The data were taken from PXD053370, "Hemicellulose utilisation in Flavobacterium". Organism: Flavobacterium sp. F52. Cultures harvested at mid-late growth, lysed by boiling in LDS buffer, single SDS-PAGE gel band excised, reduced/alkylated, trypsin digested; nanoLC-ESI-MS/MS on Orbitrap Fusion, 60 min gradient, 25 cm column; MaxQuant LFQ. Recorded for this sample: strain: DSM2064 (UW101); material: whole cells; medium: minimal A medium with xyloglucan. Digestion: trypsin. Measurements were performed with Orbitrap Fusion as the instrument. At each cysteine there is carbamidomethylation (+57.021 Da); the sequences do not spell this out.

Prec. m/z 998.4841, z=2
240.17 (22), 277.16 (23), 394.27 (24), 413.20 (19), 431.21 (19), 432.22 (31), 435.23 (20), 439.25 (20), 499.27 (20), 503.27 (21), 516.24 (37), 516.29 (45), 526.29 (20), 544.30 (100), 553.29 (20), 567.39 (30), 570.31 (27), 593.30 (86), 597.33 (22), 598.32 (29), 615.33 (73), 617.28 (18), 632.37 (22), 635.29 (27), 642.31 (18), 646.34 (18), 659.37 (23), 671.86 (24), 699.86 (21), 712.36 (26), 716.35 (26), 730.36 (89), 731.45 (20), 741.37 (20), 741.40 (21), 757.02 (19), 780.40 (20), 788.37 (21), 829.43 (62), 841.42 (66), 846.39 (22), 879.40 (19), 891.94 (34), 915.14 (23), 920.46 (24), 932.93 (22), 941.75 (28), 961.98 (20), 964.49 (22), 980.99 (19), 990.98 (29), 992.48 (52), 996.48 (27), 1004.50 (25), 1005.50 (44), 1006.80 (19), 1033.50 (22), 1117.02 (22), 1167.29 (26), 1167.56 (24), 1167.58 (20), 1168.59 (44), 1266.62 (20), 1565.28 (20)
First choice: LTTDLADVYYTFSAYPR
ID confidence: 99%
Next best: none in contention
PTMs: none; Chemical formula: C93H134N20O29; Theoretical neutral mass: 1994.9626 Da; Mass error: -4.5 ppm; Share of listed intensity explained: 39%; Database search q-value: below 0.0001; Order not fixed by the main ion series: L1-D4, T11-F12, S13-A14, Y15-R17
Assignments: b4-H2O (413.20), b4 (431.21), y3 (435.23), b5-H2O (526.29), b5 (544.30), y5 (593.30), b6-H2O (597.33), b6 (615.33), b7-H2O (712.36), b7 (730.36), b8 (829.43), y7 (841.42), y16-H2O^2 (932.93), b9 (992.48), y8 (1004.50), y9 (1167.56), y10 (1266.62)